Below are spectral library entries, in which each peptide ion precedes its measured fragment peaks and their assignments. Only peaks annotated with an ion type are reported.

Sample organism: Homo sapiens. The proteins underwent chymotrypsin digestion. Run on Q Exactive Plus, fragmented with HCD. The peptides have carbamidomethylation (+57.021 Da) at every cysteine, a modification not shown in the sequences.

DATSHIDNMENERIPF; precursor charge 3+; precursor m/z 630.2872
263.1382 <1000> "y2"
775.4097 <488> "y6"
757.3168 <412> "b13^2"
120.0808 <313> "imm(F)"
104.0530 <279> "imm(M)"
854.3615 <279> "b8"
159.0762 <202> "a2"
102.0552 <201> "imm(E)"
904.4514 <197> "y7"
166.0860 <166> "y1"
661.3719 <137> "y5"
740.3126 <130> "b7"
532.3233 <124> "y4"
110.0714 <117> "imm(H)"
625.2935 <116> "b6"
985.3997 <109> "b9"
187.0711 <104> "b2"
813.8575 <100> "b14^2"
512.2042 <94> "b5"
748.8060 <86> "b13-NH3^2"
886.4342 <63> "y7-H2O"
748.3100 <54> "b13-H2O^2"
826.3646 <54> "a8"
494.1968 <51> "b5-H2O"
Conf.: 99%

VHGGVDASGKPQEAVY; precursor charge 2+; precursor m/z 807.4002
237.1340 <1000> "b2"
667.3264 <400> "b14^2"
1377.6667 <385> "y14"
716.8597 <297> "b15^2"
110.0713 <229> "imm(H)"
706.3402 <196> "y6"
757.8611 <184> "y15^2"
525.2665 <182> "y10^2"
226.1180 <176> "internal PQ"
426.1992 <170> "internal PQEA"
294.1543 <169> "b3"
209.1394 <167> "a2"
908.4562 <160> "b10"
355.1612 <151> "internal PQE"
450.2456 <150> "b5"
636.3052 <149> "b7"
351.1771 <139> "b4"
1164.5439 <121> "y11"
565.2694 <117> "b6"
182.0814 <100> "y1"
Conf.: 99%

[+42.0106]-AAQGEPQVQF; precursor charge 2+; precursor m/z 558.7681
226.1182 <1000> "internal PQ"
120.0808 <829> "imm(F)"
200.1026 <744> "internal AQ"
325.1857 <591> "internal PQV"
185.0918 <589> "b2"
166.0860 <582> "y1"
276.1335 <533> "y2-H2O"
277.1163 <499> "y2-NH3"
101.0713 <422> "imm(Q)"
370.1719 <408> "b4"
618.3231 <373> "y5"
228.1337 <364> "internal QV"
453.2459 <354> "internal PQVQ"
313.1498 <327> "b3"
294.1438 <259> "y2"
499.2139 <236> "b5"
386.1650 <187> "internal AQGE"
315.1287 <143> "internal QGE"
257.1239 <134> "internal AQG"
412.1802 <112> "internal QGEP"
601.2955 <100> "y5-NH3"
114.0550 <100> "b1"
393.2127 <88> "y3"
198.1237 <88> "internal PQ-CO"
481.2034 <82> "b5-H2O"
Conf.: 99%

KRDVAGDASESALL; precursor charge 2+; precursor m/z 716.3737
594.2850 <1000> "b12^2"
585.2797 <754> "b12-H2O^2"
650.8267 <568> "b13^2"
549.7609 <514> "b11-H2O^2"
1187.5634 <509> "b12"
558.7661 <466> "b11^2"
245.1854 <385> "y2"
742.3809 <285> "b7"
515.2502 <264> "b10^2"
1029.4937 <177> "b10"
1159.5696 <165> "a12"
813.4175 <162> "b8"
641.8226 <136> "b13-H2O^2"
102.0552 <126> "imm(E)"
217.0814 <119> "internal SE"
185.1280 <118> "internal AL"
570.3381 <117> "b5"
506.2465 <110> "b10-H2O^2"
199.0708 <101> "internal SE-H2O"
707.3616 <100> "p-H2O^2"
900.4479 <99> "b9"
157.1334 <94> "internal AL-CO"
450.7274 <93> "b9^2"
272.1595 <90> "internal SAL"
882.4439 <89> "b9-H2O"
441.7234 <86> "b9-H2O^2"
1098.5129 <83> "b11-H2O"
159.0759 <81> "internal AS"
132.1017 <77> "y1"
1116.5328 <72> "b11"
Conf.: 99%